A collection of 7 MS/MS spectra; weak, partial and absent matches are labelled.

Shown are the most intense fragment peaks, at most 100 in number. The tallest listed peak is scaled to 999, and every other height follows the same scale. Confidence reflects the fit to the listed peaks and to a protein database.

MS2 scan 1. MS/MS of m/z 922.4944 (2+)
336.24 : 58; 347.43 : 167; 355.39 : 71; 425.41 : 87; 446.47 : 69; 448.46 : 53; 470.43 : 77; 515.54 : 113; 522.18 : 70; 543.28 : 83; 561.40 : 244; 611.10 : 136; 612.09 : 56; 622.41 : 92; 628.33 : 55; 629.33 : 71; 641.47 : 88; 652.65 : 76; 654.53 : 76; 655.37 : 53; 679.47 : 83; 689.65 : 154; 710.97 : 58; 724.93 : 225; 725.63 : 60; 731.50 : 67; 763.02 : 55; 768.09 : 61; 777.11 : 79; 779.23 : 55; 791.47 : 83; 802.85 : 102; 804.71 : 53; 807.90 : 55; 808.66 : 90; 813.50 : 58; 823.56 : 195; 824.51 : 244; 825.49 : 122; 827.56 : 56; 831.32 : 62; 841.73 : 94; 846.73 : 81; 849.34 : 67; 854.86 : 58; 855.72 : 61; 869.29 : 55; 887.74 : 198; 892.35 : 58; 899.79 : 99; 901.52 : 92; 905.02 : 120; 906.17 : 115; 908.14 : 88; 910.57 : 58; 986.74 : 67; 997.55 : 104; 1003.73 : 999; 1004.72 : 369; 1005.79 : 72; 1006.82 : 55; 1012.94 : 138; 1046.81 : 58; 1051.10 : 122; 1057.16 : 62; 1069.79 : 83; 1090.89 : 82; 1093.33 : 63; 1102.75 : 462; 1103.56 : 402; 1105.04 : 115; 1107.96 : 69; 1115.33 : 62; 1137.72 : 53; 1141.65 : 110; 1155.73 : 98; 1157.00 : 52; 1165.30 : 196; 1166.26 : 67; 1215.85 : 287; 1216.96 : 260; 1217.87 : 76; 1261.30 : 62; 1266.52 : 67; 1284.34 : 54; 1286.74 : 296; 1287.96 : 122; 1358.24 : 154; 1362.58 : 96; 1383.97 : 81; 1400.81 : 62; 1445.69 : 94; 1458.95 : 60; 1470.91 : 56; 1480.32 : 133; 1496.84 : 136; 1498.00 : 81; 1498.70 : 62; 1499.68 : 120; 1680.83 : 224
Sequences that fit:
1) NN(deam)GLSAALVSNLQDVLSK (prob. 0.90)
2) N(deam)NGLSAALVSNLQDVLSK (prob. 0.10)
Explained intensity: 43%
Ion assignments, taking the likeliest candidate:
mz,ion
347.43,y3
446.47,y4
470.43,b5-NH3
561.40,y5
629.33,b7
679.47,y13²⁺
689.65,y6
725.63,b8-NH3
802.85,y7
823.56,b9-H2O
824.51,b9-NH3
825.49,b9-NH3 iso1
841.73,b9
910.57,b10-H2O
986.74,y9-NH3
1003.73,y9
1004.72,y9 iso1
1102.75,y10
1103.56,y10 iso1
1137.72,b12-H2O
1155.73,b12
1215.85,y11
1216.96,y11 iso1
1286.74,y12

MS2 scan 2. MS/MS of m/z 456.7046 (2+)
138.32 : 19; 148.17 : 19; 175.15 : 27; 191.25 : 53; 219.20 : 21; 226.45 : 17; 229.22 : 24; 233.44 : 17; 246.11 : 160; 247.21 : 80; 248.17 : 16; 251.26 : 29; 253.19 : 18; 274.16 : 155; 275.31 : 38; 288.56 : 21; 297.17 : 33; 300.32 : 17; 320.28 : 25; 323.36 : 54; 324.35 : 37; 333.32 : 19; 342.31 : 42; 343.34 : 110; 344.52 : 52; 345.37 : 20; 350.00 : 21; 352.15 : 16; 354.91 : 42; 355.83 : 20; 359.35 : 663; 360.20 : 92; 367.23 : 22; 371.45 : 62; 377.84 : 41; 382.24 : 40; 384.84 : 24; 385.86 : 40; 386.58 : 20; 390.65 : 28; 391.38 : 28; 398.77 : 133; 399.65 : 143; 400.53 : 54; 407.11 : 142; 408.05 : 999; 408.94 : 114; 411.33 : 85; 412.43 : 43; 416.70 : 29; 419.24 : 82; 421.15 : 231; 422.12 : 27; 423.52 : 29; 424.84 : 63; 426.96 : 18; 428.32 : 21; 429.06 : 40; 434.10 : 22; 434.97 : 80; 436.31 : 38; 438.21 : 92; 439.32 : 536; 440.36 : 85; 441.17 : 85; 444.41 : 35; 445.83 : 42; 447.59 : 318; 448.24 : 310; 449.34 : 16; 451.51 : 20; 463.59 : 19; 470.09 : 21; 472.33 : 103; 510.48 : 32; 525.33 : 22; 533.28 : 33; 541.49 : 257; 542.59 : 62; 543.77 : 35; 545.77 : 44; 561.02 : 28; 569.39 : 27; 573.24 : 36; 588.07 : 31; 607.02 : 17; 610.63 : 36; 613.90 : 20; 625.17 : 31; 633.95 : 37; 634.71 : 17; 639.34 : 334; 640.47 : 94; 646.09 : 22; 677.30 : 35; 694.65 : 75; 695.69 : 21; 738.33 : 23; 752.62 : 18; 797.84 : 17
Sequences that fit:
1) C(cam)IS(ph)ISPR (prob. 0.50)
2) C(cam)ILS(ph)SPR (prob. 0.05)
Ion assignments, taking the likeliest candidate:
mz,ion
175.15,y1
246.11,a2
274.16,b2
359.35,y3
360.20,y3 iso1
408.05,p-H3PO4²⁺
441.17,b3
447.59,p-H2O²⁺
472.33,y4
541.49,y5-H3PO4
542.59,y5-H3PO4 iso1
639.34,y5
640.47,y5 iso1
738.33,b6

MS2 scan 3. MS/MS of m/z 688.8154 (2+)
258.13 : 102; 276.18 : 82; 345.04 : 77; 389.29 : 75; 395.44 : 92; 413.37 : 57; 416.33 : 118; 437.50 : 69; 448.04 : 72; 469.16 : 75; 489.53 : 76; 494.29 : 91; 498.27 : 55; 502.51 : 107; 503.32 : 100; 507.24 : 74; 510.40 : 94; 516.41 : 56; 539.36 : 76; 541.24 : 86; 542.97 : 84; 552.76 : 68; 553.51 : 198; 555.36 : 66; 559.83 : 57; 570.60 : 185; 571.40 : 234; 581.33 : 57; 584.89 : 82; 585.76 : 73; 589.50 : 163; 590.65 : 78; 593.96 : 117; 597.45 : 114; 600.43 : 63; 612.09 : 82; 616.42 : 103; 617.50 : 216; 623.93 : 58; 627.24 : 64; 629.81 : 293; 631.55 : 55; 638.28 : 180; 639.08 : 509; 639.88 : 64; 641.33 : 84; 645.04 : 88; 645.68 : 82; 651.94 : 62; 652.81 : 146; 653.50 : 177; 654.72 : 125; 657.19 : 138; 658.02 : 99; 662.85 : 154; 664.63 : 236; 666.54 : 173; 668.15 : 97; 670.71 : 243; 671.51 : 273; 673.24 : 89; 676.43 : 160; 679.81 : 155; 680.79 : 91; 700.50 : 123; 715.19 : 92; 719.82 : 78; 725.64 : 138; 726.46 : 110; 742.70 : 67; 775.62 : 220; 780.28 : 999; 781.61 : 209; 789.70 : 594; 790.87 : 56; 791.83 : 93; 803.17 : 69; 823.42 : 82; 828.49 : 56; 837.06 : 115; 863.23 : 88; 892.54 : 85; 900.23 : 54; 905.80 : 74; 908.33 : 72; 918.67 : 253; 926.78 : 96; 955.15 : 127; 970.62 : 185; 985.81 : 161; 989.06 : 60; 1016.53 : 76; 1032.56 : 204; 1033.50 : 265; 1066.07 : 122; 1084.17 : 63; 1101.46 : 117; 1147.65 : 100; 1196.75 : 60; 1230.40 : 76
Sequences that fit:
1) N(deam)GGDNETADLLEK (prob. 0.95)
Explained intensity: 21%
Ion assignments:
mz,ion
276.18,y2
389.29,y3
395.44,y7²⁺
502.51,y4
571.40,b6-NH3
600.43,y5-NH3
617.50,y5
631.55,y12²⁺
671.51,y6-NH3 or b7-H2O
679.81,p-H2O²⁺
789.70,y7
790.87,y7 iso1
918.67,y8
1032.56,y9
1101.46,b11
1147.65,y10

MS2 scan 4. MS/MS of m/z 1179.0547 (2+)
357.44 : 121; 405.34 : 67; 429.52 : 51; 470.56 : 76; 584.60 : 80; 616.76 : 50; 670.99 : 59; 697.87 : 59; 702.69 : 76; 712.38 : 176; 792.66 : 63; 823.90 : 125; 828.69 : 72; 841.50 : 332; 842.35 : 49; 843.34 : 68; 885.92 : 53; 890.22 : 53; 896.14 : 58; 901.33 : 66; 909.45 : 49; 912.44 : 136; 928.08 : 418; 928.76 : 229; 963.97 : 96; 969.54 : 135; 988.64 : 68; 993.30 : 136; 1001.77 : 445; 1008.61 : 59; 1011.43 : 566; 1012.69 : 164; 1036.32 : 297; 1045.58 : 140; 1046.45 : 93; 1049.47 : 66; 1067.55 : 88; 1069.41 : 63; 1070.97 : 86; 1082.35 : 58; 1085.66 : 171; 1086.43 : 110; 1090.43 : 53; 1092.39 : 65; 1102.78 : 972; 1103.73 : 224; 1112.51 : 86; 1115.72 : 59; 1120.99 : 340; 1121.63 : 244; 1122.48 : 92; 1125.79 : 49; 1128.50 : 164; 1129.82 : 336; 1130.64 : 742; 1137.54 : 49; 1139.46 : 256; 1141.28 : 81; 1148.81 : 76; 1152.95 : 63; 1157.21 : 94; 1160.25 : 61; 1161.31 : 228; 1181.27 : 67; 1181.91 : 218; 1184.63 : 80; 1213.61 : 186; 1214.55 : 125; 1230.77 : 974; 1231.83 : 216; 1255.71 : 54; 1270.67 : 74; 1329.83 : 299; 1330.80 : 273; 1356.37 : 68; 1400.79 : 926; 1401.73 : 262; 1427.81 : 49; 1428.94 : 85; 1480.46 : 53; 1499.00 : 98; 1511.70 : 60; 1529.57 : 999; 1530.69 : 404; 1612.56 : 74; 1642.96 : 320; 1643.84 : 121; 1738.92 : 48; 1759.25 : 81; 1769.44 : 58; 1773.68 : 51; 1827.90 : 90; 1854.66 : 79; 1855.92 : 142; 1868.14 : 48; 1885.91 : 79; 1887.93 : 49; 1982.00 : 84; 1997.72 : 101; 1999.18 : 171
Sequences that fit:
1) TSS(ph)FPDIEAVQGC(cam)STLNLLPK (prob. 0.50)
2) TS(ph)SFPDIEAVQGC(cam)STLNLLPK (prob. 0.35)
3) T(ph)SSFPDIEAVQGC(cam)STLNLLPK (prob. 0.10)
Ion assignments, taking the likeliest candidate:
mz,ion
357.44,y3
405.34,b4-H3PO4
470.56,y4
584.60,y5
928.08,y17²⁺
1001.77,y18²⁺
1036.32,y19-H3PO4²⁺
1045.58,y9
1046.45,y9 iso1
1085.66,y10-NH3
1102.78,y10
1103.73,y10 iso1
1128.50,y20²⁺
1129.82,p-H3PO4²⁺
1213.61,y11-NH3
1230.77,y11
1231.83,y11 iso1
1255.71,b11
1329.83,y12
1330.80,y12 iso1
1400.79,y13
1401.73,y13 iso1
1642.96,y15
1643.84,y15 iso1
1773.68,b16
1887.93,b17

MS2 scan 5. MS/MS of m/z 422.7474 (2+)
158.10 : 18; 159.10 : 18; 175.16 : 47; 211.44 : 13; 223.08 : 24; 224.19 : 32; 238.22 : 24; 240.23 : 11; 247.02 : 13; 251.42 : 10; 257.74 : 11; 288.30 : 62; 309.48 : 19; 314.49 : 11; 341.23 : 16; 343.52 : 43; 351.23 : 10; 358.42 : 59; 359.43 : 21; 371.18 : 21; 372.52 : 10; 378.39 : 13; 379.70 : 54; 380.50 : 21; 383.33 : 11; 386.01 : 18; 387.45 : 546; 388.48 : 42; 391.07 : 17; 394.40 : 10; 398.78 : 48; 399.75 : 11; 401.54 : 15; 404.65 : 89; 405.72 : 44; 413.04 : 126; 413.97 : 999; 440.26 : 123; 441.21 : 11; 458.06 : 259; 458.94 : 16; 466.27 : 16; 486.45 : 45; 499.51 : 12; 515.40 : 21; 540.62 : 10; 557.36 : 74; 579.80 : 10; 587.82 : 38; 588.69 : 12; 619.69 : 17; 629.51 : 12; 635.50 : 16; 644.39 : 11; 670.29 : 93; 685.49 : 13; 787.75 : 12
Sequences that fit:
1) GSLQ(deam)LGLR (prob. 0.85)
Explained intensity: 67%
Ion assignments:
mz,ion
175.16,y1
288.30,y2
387.45,b4
388.48,b4 iso1
413.97,p-H2O²⁺
440.26,y4-H2O
441.21,y4-H2O iso1
458.06,y4
458.94,y4 iso1
557.36,b6
670.29,b7

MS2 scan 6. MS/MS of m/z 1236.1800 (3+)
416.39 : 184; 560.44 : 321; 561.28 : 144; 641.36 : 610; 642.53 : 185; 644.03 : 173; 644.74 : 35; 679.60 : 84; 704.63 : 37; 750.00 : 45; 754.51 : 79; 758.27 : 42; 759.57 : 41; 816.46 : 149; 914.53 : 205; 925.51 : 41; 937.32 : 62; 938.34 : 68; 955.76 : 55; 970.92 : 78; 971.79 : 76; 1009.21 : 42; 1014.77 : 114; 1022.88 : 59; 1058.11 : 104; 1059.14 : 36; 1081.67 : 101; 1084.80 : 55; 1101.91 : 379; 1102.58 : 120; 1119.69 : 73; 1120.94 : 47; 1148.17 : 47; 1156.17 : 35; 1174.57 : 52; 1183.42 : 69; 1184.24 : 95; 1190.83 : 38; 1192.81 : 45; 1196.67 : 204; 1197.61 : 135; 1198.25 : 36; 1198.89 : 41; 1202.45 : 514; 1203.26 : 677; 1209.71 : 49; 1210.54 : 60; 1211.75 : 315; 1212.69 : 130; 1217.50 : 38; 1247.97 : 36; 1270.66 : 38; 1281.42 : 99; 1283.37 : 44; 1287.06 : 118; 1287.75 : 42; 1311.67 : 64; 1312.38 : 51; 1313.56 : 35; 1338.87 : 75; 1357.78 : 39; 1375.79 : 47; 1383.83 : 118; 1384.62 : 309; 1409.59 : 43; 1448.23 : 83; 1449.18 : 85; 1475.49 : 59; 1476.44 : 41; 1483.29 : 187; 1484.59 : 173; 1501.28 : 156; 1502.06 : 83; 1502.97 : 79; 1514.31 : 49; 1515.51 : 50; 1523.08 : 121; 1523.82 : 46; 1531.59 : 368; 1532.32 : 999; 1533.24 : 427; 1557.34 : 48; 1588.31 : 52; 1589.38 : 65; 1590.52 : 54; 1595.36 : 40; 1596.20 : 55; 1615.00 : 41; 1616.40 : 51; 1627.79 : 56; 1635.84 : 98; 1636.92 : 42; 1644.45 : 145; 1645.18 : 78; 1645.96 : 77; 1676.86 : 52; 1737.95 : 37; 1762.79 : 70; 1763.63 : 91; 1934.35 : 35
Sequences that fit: unidentified

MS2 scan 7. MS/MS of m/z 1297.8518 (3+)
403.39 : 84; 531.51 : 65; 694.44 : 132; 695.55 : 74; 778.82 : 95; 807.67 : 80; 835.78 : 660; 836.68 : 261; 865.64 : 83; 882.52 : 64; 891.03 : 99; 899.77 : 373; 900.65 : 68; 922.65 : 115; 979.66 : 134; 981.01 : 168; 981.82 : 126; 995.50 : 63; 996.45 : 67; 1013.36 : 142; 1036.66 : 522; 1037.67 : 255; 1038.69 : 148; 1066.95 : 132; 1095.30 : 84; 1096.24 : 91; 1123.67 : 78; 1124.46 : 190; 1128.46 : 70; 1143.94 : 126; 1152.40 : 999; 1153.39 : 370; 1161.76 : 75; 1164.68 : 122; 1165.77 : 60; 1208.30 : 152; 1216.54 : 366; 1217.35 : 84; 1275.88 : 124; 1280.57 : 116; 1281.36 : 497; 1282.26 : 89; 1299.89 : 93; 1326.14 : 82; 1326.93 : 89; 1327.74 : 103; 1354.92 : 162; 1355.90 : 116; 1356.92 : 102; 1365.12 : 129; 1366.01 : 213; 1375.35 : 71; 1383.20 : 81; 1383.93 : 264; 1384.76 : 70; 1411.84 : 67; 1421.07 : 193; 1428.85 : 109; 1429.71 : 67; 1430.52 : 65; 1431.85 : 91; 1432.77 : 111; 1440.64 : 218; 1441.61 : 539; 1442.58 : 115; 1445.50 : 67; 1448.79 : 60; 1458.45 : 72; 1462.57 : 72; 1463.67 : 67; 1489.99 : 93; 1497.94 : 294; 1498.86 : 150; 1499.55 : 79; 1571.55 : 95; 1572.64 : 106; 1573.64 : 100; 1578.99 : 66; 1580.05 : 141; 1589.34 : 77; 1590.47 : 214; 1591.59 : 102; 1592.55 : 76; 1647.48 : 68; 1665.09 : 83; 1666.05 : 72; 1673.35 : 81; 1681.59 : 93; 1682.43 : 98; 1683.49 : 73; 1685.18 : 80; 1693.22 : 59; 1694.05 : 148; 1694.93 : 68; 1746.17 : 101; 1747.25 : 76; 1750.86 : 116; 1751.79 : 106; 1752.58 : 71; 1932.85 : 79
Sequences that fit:
1) GYGDNGGNYNNGGGYQGGGGNYQGGGGN(deam)YQGGGGNYQGGGGR (prob. 0.70)
2) GYGDNGGNYNNGGGYQGGGGN(deam)YQGGGGNYQGGGGNYQGGGGR (prob. 0.15)
3) GYGDNGGNYNNGGGYQGGGGNYQ(deam)GGGGNYQGGGGNYQGGGGR (prob. 0.05)
Ion assignments, taking the likeliest candidate:
mz,ion
403.39,y5
694.44,y7
695.55,y7 iso1
778.82,y17²⁺
835.78,y19²⁺
899.77,y20²⁺
922.65,y10
979.66,y11
995.50,b10-NH3
1036.66,y12
1037.67,y12 iso1
1066.95,y23²⁺
1095.30,y24²⁺
1124.46,y25²⁺
1152.40,y26²⁺
1164.68,y13
1165.77,y13 iso1
1216.54,y27²⁺
1326.93,y29²⁺
1327.74,y14
1354.92,y30²⁺
1383.93,y31²⁺
1428.85,b30²⁺
1440.64,y32²⁺
1497.94,y33²⁺
1499.55,y16
1571.55,b16-NH3
1572.64,b16-NH3 iso1
1665.09,y36²⁺
1681.59,b36²⁺
1693.22,y37²⁺

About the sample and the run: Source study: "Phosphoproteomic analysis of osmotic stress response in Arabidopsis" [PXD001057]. Sample from Arabidopsis thaliana. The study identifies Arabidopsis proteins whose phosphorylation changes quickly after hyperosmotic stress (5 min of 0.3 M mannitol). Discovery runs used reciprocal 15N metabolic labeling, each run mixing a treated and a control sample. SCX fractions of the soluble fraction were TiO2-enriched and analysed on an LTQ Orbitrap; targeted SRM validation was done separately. Seedlings grown in liquid culture 10 d with 14N or 15N nitrogen; mixed 1:1 (treated/control); soluble proteins methanol/chloroform precipitated, trypsin digested, SCX fractionated, TiO2 phosphopeptide enrichment, LC-MS/MS on LTQ Orbitrap. Instrument: LTQ Orbitrap. Fragment tolerance: 0.5 m/z.